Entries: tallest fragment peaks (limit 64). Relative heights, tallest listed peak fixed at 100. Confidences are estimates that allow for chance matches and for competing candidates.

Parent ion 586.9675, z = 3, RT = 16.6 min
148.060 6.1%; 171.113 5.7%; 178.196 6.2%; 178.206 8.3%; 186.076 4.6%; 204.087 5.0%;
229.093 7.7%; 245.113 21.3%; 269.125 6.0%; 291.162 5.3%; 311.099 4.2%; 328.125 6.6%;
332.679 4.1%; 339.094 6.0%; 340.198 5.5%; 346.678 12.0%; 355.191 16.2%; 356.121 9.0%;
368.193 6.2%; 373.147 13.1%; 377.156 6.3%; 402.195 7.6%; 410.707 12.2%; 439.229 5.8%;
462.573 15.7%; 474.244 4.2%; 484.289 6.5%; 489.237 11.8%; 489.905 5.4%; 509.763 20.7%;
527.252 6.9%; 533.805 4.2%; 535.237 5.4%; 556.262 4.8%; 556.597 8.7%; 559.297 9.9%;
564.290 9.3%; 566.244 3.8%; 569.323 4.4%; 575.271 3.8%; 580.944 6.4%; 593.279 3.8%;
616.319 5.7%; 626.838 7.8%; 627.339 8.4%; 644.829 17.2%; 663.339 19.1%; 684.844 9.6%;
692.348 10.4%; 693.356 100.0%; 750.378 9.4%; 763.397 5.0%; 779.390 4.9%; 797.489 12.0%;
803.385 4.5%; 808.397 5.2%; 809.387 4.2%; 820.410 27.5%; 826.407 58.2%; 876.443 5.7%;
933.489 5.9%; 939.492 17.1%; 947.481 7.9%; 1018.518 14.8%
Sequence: VAAHANQQIYTRATNT - probable
Calculated mass: 1757.8809 Da
Precursor mass error: -0.1 ppm
Observed mass: 1757.881 Da
Residues whose order the peaks leave open: V1-A2, A3-N6, T11-T14, N15-T16
Ions assigned:
148.060 6.1% = ?; 171.113 5.7% = b2; 178.196 6.2% = ?; 178.206 8.3% = ?; 186.076 4.6% = ?; 204.087 5.0% = ?;
229.093 7.7% = ?; 245.113 21.3% = ?; 269.125 6.0% = ?; 291.162 5.3% = ?; 311.099 4.2% = ?; 328.125 6.6% = ?;
332.679 4.1% = ?; 339.094 6.0% = ?; 340.198 5.5% = ?; 346.678 12.0% = b7^2; 355.191 16.2% = ?; 356.121 9.0% = ?;
368.193 6.2% = ?; 373.147 13.1% = ?; 377.156 6.3% = ?; 402.195 7.6% = b8-NH3^2; 410.707 12.2% = b8^2; 439.229 5.8% = ?;
462.573 15.7% = ?; 474.244 4.2% = ?; 484.289 6.5% = ?; 489.237 11.8% = ?; 489.905 5.4% = ?; 509.763 20.7% = ?;
527.252 6.9% = ?; 533.805 4.2% = ?; 535.237 5.4% = ?; 556.262 4.8% = ?; 556.597 8.7% = ?; 559.297 9.9% = ?;
564.290 9.3% = b6; 566.244 3.8% = ?; 569.323 4.4% = ?; 575.271 3.8% = ?; 580.944 6.4% = ?; 593.279 3.8% = ?;
616.319 5.7% = ?; 626.838 7.8% = ?; 627.339 8.4% = ?; 644.829 17.2% = ?; 663.339 19.1% = y6; 684.844 9.6% = ?;
692.348 10.4% = b7; 693.356 100.0% = ?; 750.378 9.4% = y13-H2O^2; 763.397 5.0% = b14^2; 779.390 4.9% = ?; 797.489 12.0% = ?;
803.385 4.5% = b8-NH3; 808.397 5.2% = y7-H2O; 809.387 4.2% = y7-NH3; 820.410 27.5% = b8; 826.407 58.2% = y7; 876.443 5.7% = ?;
933.489 5.9% = b9; 939.492 17.1% = y8; 947.481 7.9% = ?; 1018.518 14.8% = ?

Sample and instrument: The sample was obtained from Physcomitrium patens. Peptidomic mass spectrometry of the moss Physcomitrella patens was used to validate translation of small open reading frames predicted in long non-coding RNAs. Recorded for this sample: material: gametophore; extract: endogenous peptides. Protease digestion: not performed. Instrument: Q Exactive HF; fragmentation: HCD.